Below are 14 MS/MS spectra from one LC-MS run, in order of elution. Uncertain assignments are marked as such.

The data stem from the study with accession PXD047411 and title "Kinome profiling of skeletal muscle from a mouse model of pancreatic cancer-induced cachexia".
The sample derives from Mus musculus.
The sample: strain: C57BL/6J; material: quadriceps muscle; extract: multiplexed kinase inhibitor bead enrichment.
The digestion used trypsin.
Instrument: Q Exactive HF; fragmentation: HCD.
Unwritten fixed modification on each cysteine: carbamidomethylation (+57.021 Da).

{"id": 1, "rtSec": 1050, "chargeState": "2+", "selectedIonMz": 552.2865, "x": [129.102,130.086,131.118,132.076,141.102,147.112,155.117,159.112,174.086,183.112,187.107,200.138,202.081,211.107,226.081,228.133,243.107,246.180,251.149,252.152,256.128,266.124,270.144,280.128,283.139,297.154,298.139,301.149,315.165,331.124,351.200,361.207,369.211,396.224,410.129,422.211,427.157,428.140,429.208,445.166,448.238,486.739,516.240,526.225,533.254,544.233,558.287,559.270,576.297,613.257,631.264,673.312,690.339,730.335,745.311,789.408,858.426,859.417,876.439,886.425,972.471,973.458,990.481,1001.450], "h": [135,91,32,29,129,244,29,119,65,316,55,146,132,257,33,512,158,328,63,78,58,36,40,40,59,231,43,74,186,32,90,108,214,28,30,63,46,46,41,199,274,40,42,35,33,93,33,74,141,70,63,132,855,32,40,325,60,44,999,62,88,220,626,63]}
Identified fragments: y1-H2O = 129.10 | y1-NH3 = 130.09 | y1 = 147.11 | int SV-CO = 159.11 | int NS-CO = 174.09 | int SV = 187.11 | a2 = 200.14 | int NS = 202.08 | b2-NH3 = 211.11 | b2 = 228.13 | int NQ = 243.11 | y2 = 246.18 | int NSV-H2O = 283.14 | b3-H2O = 297.15 | b3-NH3 = 298.14 | int NSV = 301.15 | b3 = 315.17 | int QSD = 331.12 | y3 = 361.21 | b4-H2O = 396.22 | int SVNQ = 429.21 | int NQSD = 445.17 | y4 = 448.24 | y9-H2O(2+) = 486.74 | y5-H2O = 558.29 | y5-NH3 = 559.27 | y5 = 576.30 | y6-NH3 = 673.31 | y6 = 690.34 | y7 = 789.41 | y8-H2O = 858.43 | y8-NH3 = 859.42 | y8 = 876.44 | y9-H2O = 972.47 | y9-NH3 = 973.46 | y9 = 990.48
Proposed peptide: INSVNQSDVK
Reliability: 99%
PTMs: none
Molecular formula: C45H78N14O18
Error: -3.1 ppm
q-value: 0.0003
Residues whose order the peaks leave open: none

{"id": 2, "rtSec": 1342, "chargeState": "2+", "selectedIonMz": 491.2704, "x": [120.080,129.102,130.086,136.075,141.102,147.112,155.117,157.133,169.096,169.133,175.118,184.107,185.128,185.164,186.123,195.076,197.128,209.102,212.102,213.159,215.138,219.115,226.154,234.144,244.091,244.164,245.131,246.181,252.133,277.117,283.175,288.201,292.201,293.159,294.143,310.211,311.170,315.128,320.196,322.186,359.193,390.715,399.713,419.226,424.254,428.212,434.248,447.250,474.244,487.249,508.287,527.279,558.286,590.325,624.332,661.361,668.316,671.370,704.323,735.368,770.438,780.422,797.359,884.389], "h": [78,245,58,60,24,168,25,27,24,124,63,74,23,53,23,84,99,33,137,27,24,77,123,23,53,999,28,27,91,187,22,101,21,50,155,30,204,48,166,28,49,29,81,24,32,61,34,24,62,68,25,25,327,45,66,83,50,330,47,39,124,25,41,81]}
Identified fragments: y1-H2O = 129.10 | y1-NH3 = 130.09 | y1 = 147.11 | int IA-CO = 157.13 | int PV-CO = 169.13 | a2 = 184.11 | int IA = 185.13 | int VI-CO = 185.16 | b2-NH3 = 195.08 | int PV = 197.13 | b2 = 212.10 | int VI = 213.16 | y2-H2O = 226.15 | int QD = 244.09 | y2 = 244.16 | a3 = 283.18 | b3-H2O = 293.16 | b3-NH3 = 294.14 | int PVI = 310.21 | b3 = 311.17 | int AQD = 315.13 | y3 = 359.19 | b4 = 424.25 | int IAQD = 428.21 | y8(2+) = 434.25 | y4 = 487.25 | y5 = 558.29 | int PVIAQD = 624.33 | y6 = 671.37 | y7 = 770.44
Proposed peptide: NPVIAQDPK
Reliability: 99%
PTMs: none
Molecular formula: C43H72N12O14
Error: -2.9 ppm
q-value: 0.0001
Residues whose order the peaks leave open: none
Likely interfering peptide: VSECYVAR, charge 2, m/z 492.23; its peaks: y1 = 175.12 | y4 = 508.29 | y5 = 668.32 | y6 = 797.36 | y7 = 884.39

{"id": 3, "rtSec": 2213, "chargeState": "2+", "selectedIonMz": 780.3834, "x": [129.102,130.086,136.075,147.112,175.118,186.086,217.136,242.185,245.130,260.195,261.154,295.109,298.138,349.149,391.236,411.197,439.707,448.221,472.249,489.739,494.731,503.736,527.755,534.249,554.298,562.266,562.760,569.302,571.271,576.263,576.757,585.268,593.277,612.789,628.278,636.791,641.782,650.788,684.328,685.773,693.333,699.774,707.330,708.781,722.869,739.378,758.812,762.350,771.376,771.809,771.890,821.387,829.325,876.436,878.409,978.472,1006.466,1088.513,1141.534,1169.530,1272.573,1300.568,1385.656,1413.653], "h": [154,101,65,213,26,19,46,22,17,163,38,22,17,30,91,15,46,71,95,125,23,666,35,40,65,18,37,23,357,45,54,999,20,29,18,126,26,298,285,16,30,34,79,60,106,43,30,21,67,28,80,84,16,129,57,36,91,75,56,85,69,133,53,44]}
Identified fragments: y1-H2O = 129.10 | y1-NH3 = 130.09 | Imm-Y = 136.08 | y1 = 147.11 | int GQ = 186.09 | int MI-CO = 217.14 | y2-H2O = 242.19 | int MI = 245.13 | y2 = 260.20 | int YM = 295.11 | b3-H2O = 298.14 | int GQY = 349.15 | y3 = 391.24 | b7(2+) = 411.20 | b8(2+) = 439.71 | b4 = 472.25 | b9-H2O(2+) = 494.73 | b9(2+) = 503.74 | y4 = 554.30 | b5 = 569.30 | b10-H2O(2+) = 576.26 | b10-NH3(2+) = 576.76 | b10(2+) = 585.27 | b11-H2O(2+) = 641.78 | b11(2+) = 650.79 | b6 = 684.33 | b12(2+) = 707.33 | y12(2+) = 722.87 | y6 = 739.38 | precursor-H2O(2+) = 771.38 | b7 = 821.39 | y7 = 876.44 | b8 = 878.41 | a9 = 978.47 | b9 = 1006.47 | y9 = 1088.51 | a10 = 1141.53 | b10 = 1169.53 | a11 = 1272.57 | b11 = 1300.57 | a12 = 1385.66 | b12 = 1413.65
Proposed peptide: DSLRPDHGQYMIK
Reliability: 99%
PTMs: none
Molecular formula: C67H106N20O21S
Error: -2.5 ppm
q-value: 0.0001
Residues whose order the peaks leave open: S2-R4

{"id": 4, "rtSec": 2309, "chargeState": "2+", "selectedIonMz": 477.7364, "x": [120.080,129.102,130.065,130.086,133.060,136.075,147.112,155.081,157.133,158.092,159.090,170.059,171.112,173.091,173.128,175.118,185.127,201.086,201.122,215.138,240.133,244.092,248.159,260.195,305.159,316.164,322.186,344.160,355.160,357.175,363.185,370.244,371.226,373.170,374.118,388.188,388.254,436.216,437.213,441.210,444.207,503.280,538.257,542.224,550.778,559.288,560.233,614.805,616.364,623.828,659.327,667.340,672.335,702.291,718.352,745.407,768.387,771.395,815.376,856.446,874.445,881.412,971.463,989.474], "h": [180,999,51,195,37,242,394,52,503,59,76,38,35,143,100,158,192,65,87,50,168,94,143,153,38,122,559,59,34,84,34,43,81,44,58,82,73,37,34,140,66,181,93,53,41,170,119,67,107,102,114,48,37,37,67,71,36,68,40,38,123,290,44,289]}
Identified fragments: Imm-F = 120.08 | y1-NH3 = 158.09 | y1 = 175.12 | b2-H2O = 240.13 | y2-NH3 = 305.16 | y2 = 322.19 | b3 = 371.23 | y3 = 437.21
Proposed peptide: KELM[Oxidation]DFR
Reliability: 95%
PTMs: oxidation on M4
Molecular formula: C41H67N11O13S
Error: -6.1 ppm
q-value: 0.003
Residues whose order the peaks leave open: K1-L3
Likely interfering peptide: IAEKDEEIDQLK, charge 3, m/z 477.58; its peaks: y1 = 147.11 | b2 = 185.13 | y2 = 260.20 | y3 = 388.25 | y4 = 503.28 | y5 = 616.36 | y6 = 745.41 | b7 = 815.38 | y8 = 989.47

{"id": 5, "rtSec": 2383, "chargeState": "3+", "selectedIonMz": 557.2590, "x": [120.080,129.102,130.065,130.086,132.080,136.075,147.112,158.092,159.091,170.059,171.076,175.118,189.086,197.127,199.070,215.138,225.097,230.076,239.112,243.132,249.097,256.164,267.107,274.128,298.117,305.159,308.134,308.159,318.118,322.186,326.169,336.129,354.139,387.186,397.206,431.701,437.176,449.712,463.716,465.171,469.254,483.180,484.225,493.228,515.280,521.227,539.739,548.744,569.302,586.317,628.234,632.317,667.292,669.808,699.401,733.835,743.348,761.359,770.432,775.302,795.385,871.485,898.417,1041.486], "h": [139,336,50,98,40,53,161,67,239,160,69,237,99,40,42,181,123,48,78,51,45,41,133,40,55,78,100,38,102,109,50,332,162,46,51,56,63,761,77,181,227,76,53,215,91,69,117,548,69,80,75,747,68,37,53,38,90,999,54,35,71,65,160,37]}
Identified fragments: y1-H2O = 129.10 | y1-NH3 = 130.09 | y1 = 147.11 | Imm-W = 159.09 | b2-NH3 = 298.12 | y11-NH3(2+) = 669.81 | y12-NH3(2+) = 733.84 | y9 = 1041.49
Proposed peptide: WQQWADEHVQSQK
Reliability: 60%
Likely interfering peptide: ESHEYFFR, charge 2, m/z 557.75; its peaks: y1 = 175.12 | y2 = 322.19 | b3 = 354.14 | y3 = 469.25 | b4 = 483.18 | y4 = 632.32 | y5 = 761.36 | y6 = 898.42

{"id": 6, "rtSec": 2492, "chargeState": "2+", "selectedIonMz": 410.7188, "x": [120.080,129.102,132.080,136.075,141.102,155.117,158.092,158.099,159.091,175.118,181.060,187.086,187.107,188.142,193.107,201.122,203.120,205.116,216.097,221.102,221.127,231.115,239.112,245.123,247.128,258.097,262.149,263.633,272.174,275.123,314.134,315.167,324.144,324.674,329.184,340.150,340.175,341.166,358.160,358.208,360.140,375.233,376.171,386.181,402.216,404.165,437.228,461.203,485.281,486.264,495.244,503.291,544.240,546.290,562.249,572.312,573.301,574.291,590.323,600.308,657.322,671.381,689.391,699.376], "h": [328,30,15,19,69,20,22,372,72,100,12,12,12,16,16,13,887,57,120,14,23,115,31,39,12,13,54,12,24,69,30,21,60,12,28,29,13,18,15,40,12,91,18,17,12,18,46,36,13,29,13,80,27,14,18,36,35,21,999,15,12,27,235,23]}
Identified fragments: y1-H2O = 129.10 | int VT = 201.12 | a2 = 203.12 | b2 = 231.12 | b4 = 461.20 | y5-H2O = 572.31 | y5-NH3 = 573.30 | y5 = 590.32 | y6-H2O = 671.38 | y6 = 689.39
Proposed peptide: MVTEGRK
Reliability: 70%

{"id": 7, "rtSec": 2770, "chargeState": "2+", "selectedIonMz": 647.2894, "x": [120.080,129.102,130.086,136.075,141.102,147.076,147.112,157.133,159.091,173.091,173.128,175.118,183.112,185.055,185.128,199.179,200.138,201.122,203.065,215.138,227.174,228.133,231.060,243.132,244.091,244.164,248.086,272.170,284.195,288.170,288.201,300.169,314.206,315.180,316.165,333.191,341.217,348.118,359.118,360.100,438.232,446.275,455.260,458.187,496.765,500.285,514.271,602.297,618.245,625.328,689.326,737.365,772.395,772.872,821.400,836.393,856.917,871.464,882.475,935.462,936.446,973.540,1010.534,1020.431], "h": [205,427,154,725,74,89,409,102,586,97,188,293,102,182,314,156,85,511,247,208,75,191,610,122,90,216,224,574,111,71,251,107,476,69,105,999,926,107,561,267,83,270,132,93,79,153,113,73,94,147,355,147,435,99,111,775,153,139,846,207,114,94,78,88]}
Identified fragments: Imm-F = 120.08 | y1-H2O = 129.10 | y1-NH3 = 130.09 | y1 = 147.11 | a2 = 203.07 | b2 = 231.06 | y2 = 244.16 | y3 = 341.22 | b3 = 359.12 | y4-NH3 = 438.23 | y4 = 455.26 | b4 = 458.19 | y5 = 602.30 | y6-CH4SO = 625.33 | y6 = 689.33 | y7-CH4SO = 772.40 | y7 = 836.39 | y8-CH4SO = 871.46 | y8 = 935.46
Proposed peptide: DDQVFSM[Oxidation]NPPK
Reliability: 99%
PTMs: oxidation on M7
Molecular formula: C55H84N14O20S
Error: -5.0 ppm
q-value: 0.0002
Residues whose order the peaks leave open: none
Likely interfering peptide: IAVQPGTLGPQGR, charge 2, m/z 647.37; its peaks: y1 = 175.12 | b2 = 185.13 | b3 = 284.20 | y5 = 514.27 | y9 = 882.48 | y10 = 1010.53

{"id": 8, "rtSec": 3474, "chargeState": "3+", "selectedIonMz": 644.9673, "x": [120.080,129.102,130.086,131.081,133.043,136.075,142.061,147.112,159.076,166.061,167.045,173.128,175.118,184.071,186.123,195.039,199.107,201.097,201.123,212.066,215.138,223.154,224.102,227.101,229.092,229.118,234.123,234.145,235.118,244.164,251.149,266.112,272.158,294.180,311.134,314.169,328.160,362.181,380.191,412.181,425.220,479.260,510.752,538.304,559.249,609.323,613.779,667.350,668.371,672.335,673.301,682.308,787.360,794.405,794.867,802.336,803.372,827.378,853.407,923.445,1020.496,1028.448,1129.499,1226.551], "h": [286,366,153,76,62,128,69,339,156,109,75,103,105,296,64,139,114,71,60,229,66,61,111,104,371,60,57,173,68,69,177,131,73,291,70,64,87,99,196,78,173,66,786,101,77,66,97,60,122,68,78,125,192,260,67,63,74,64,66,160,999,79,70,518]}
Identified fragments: Imm-F = 120.08 | y1-H2O = 129.10 | y1-NH3 = 130.09 | Imm-C(cam) = 133.04 | y1 = 147.11 | a2 = 201.10 | b2-NH3 = 212.07 | b2 = 229.09 | y2 = 294.18 | b3-NH3 = 311.13 | b3 = 328.16 | int EIH-H2O = 362.18 | int EIH = 380.19 | y3 = 425.22 | int VEIH = 479.26 | y4 = 538.30 | y10(2+) = 613.78 | y5 = 667.35 | y11-H2O(2+) = 673.30 | y11(2+) = 682.31 | y13(2+) = 803.37 | y6 = 827.38 | y8 = 1028.45 | y9 = 1129.50 | y10 = 1226.55
Proposed peptide: NNVEIHPTSNCEIMFK
Reliability: 99%
PTMs: only the fixed ones
Molecular formula: C82H129N23O27S2
Error: -3.6 ppm
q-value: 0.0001
Residues whose order the peaks leave open: E4-I5, S9-N10

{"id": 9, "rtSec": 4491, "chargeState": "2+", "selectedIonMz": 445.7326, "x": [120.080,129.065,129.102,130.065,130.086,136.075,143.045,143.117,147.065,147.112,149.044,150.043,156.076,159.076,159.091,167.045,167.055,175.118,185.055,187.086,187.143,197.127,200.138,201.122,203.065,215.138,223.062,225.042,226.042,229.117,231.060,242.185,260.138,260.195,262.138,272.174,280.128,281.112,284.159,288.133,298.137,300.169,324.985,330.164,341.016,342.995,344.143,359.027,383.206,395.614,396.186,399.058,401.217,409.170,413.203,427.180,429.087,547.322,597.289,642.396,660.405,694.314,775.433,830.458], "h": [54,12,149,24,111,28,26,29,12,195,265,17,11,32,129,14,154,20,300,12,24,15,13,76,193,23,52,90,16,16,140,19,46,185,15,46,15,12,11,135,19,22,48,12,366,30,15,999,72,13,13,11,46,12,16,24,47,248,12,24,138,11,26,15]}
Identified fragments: y1-H2O = 129.10 | y1-NH3 = 130.09 | y1 = 147.11 | Imm-W = 159.09 | a2 = 203.07 | b2 = 231.06 | y2-H2O = 242.19 | y2 = 260.20 | int DLT = 330.16 | b3 = 344.14 | int LTW-H2O = 383.21 | int LTW = 401.22 | b4-H2O = 427.18 | y4 = 547.32 | y5-H2O = 642.40 | y5 = 660.41 | y6 = 775.43
Proposed peptide: DDLTWLK
Reliability: 99%
PTMs: none
Molecular formula: C41H63N9O13
Error: -4.4 ppm
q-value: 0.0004
Residues whose order the peaks leave open: T4-W5

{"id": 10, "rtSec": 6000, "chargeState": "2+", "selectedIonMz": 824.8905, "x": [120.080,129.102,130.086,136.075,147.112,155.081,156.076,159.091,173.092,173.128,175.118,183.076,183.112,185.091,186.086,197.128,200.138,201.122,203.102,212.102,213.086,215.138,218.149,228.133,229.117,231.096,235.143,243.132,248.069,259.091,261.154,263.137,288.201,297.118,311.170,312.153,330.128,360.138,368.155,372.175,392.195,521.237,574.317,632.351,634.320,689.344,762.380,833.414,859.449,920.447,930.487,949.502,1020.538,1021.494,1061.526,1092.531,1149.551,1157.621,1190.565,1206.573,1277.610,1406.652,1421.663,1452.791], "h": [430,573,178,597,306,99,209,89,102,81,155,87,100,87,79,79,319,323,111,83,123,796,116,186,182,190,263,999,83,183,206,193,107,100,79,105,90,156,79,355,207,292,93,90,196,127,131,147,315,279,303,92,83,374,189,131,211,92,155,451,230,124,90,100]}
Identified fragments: y1-H2O = 129.10 | y1-NH3 = 130.09 | y1 = 147.11 | int AT-H2O = 155.08 | int AT = 173.09 | int AGG = 186.09 | a2 = 215.14 | int EE-CO = 231.10 | b2 = 243.13 | int EE = 259.09 | y2 = 261.15 | int EEA = 330.13 | b3 = 372.18 | y3 = 392.20 | y4 = 521.24 | y5 = 634.32 | y6 = 762.38 | y7 = 833.41 | y8 = 920.45 | y9 = 1021.49 | y10 = 1092.53 | y11 = 1149.55 | y12 = 1206.57 | y13 = 1277.61 | y14 = 1406.65
Proposed peptide: LEEAGGATSAQIEMNK
Reliability: 99%
PTMs: none
Molecular formula: C67H113N19O27S
Error: -6.6 ppm
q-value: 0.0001
Residues whose order the peaks leave open: L1-E2
Likely interfering peptide: NLTEEMAGLDENIAK, charge 2, m/z 824.40; its peaks: y2 = 218.15 | b2 = 228.13 | y5 = 574.32 | y6 = 689.34 | y8 = 859.45 | y9 = 930.49 | y10 = 1061.53 | y11 = 1190.57

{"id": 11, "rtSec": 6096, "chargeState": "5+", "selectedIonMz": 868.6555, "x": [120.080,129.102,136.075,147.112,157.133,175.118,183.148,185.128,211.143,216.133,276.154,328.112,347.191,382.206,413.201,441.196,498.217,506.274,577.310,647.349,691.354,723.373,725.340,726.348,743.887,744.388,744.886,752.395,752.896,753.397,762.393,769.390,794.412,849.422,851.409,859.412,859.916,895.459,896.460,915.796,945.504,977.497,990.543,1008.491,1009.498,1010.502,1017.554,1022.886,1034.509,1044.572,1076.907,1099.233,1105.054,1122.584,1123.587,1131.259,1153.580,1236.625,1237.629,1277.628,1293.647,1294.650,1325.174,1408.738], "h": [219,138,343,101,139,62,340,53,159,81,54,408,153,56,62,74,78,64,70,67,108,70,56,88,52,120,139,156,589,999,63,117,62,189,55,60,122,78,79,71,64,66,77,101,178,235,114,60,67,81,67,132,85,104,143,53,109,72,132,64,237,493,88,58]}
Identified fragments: Imm-F = 120.08 | Imm-Y = 136.08 | y1 = 175.12 | int ESVP = 413.20 | y4 = 506.27 | y5 = 577.31 | int PIVAEH = 647.35 | y6 = 691.35 | y7 = 762.39 | y21(3+) = 769.39 | y8 = 849.42 | b9 = 945.50 | y17(2+) = 977.50 | b19(2+) = 1017.55 | b10 = 1044.57 | b30(3+) = 1076.91 | y30(3+) = 1099.23 | y20(2+) = 1105.05 | b31(3+) = 1131.26 | y21(2+) = 1153.58 | y24(2+) = 1325.17
Proposed peptide: FGVSKPLESVPIVAEHPFVPPSAPTRPEVYYVSANAMSIR
Reliability: 90%
PTMs: none
Molecular formula: C200H308N50O56S
Error: -2.3 ppm
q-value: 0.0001
Residues whose order the peaks leave open: F1-S9, P11-H16, P17-V19, P21-A23, P24-Y30, M37-I39

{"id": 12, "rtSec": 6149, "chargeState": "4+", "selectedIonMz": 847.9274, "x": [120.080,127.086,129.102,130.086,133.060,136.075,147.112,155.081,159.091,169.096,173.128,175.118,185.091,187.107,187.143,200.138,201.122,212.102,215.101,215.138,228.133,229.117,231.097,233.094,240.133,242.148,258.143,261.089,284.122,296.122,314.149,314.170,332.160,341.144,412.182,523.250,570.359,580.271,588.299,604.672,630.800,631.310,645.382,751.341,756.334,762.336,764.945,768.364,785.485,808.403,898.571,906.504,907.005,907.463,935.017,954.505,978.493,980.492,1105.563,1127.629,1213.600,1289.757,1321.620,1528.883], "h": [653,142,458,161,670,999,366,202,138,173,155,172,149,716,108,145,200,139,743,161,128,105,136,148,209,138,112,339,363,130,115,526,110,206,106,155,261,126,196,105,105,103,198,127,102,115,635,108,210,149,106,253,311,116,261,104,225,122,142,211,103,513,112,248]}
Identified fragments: Imm-F = 120.08 | int GP-CO = 127.09 | y1-H2O = 129.10 | y1-NH3 = 130.09 | y1 = 147.11 | int GP = 155.08 | int PA = 169.10 | int SI-CO = 173.13 | a2 = 187.11 | int IT-CO = 187.14 | int VQ-CO = 200.14 | int SI = 201.12 | int GPG = 212.10 | b2 = 215.10 | int IT = 215.14 | int VQ = 228.13 | int TE = 231.10 | int MT = 233.09 | int PAA = 240.13 | y2-NH3 = 258.14 | int PGE = 284.12 | b3 = 314.17 | int VMT = 332.16 | int GPGE = 341.14 | int PGEPAA = 523.25 | y5 = 570.36 | y17(3+) = 604.67 | y11(2+) = 645.38 | b7 = 762.34 | y14(2+) = 764.95 | y7 = 785.49 | y8 = 898.57 | y17(2+) = 906.50 | y17(2+) iso1 = 907.01 | y18(2+) = 935.02 | y11 = 1289.76 | y14 = 1528.88
Proposed peptide: DVVMTDTSITEEQAGPGEPAAPFFISKPVVQK
Reliability: 90%
PTMs: none
Molecular formula: C151H238N36O50S
Error: -3.0 ppm
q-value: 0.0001
Residues whose order the peaks leave open: D1-V2, M4-T7, S8-A14, P16-E18, P19-A21, P22-F24, S26-K27, P28-Q31

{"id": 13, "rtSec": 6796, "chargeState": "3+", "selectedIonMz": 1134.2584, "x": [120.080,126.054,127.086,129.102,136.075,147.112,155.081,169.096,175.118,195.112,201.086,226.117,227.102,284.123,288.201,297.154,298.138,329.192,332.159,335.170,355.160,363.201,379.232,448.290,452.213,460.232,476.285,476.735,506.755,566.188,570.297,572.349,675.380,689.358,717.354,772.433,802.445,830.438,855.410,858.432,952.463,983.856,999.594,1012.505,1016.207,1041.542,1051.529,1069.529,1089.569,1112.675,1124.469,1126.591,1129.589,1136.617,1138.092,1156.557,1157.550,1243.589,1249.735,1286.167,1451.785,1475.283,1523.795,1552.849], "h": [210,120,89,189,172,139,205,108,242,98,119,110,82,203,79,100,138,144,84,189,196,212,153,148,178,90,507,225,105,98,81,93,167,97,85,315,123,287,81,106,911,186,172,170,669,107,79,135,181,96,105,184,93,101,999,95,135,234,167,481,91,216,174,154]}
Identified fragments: a2 = 127.09 | b2 = 155.08 | y1 = 175.12 | int PAG = 226.12 | b3 = 284.12 | y2 = 288.20 | int PAGA = 297.15 | int PEA = 298.14 | b4 = 355.16 | int APPP = 363.20 | int PPAL = 379.23 | b5 = 452.21 | int PPPAL = 476.29 | y5 = 572.35 | a8 = 689.36 | b8 = 717.35 | a9 = 802.45 | b9 = 830.44 | y9 = 999.59 | y20(2+) = 1089.57 | y10 = 1112.68 | b13 = 1126.59 | y21-NH3(2+) = 1129.59 | y21(2+) = 1138.09 | y11 = 1249.74 | y25(2+) = 1286.17 | y13 = 1451.79 | y29(2+) = 1475.28 | y30(2+) = 1523.80 | y14 = 1552.85
Proposed peptide: GPEAPPPALPAGAPPPCTAVTSDHLNSLLGNILR
Reliability: 90%
PTMs: only the fixed ones
Molecular formula: C150H242N42O46S
Error: -2.2 ppm
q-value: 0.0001
Residues whose order the peaks leave open: G1-P2, P6-A8, P10-A13, P15-V20, S22-D23, N26-L29, G30-I32

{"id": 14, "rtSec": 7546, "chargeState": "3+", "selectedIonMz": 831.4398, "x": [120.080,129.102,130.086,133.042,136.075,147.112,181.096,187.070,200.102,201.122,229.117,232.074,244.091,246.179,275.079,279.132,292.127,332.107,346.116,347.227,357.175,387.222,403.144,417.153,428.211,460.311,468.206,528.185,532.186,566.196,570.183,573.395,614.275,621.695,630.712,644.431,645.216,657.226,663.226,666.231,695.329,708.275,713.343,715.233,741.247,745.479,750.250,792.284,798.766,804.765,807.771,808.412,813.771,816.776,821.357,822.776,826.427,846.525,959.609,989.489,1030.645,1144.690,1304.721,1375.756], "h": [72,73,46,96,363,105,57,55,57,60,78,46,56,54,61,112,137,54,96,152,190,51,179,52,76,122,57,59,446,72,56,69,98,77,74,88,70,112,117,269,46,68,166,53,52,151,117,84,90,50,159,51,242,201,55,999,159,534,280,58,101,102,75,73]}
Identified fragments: y1-H2O = 129.10 | y1-NH3 = 130.09 | Imm-C(cam) = 133.04 | Imm-Y = 136.08 | y1 = 147.11 | int GE = 187.07 | int QA = 200.10 | a2 = 201.12 | b2 = 229.12 | int AC = 232.07 | int DQ = 244.09 | y2 = 246.18 | int CN = 275.08 | int YQ = 292.13 | int ACN = 346.12 | y3 = 347.23 | b3 = 357.18 | int AITT = 387.22 | int ACNA = 417.15 | b4 = 428.21 | y4 = 460.31 | b5-NH3 = 468.21 | y5 = 573.40 | b6 = 614.28 | y6 = 644.43 | b7-H2O = 695.33 | b7 = 713.34 | y7 = 745.48 | b8-H2O = 808.41 | b8 = 826.43 | y8 = 846.53 | y9 = 959.61 | b9 = 989.49 | y10 = 1030.65 | y11 = 1144.69 | y12 = 1304.72 | y13 = 1375.76
Proposed peptide: LDQAGEVLYQACNAITTAILTVK
Reliability: 99%
PTMs: only the fixed ones
Molecular formula: C109H182N28O36S
Error: -0.7 ppm
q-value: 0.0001
Residues whose order the peaks leave open: L1-D2, G5-E6